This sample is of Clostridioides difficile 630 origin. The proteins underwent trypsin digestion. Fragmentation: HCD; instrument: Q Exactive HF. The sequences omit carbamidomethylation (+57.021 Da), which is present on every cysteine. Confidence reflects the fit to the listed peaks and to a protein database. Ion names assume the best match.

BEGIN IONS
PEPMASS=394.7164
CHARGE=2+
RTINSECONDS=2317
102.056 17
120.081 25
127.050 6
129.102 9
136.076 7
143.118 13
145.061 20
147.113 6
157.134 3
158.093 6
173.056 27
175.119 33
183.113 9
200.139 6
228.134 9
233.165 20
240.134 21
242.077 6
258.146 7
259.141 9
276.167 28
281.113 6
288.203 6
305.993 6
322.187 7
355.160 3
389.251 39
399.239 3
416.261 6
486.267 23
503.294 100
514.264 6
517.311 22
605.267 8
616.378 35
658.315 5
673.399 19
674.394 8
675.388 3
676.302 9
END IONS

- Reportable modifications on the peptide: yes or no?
  No, none.

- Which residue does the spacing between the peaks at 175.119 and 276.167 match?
  Difference 101.048, in line with threonine (T) (residue mass 101.048).

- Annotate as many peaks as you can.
  175.119 y1 +R | 276.167 y2 +T | 389.251 y3 +L | 503.294 y4 +N | 616.378 y5 +L | 673.399 y6 +G | 173.056 b2 +DG | 158.093 y1-NH3 | 259.141 y2-NH3 | 486.267 y4-NH3 | 145.061 a2 | 258.146 a3 | 200.139 internal-LN-CO | 228.134 internal-LN

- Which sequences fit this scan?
  1) DGLNLTR [99%]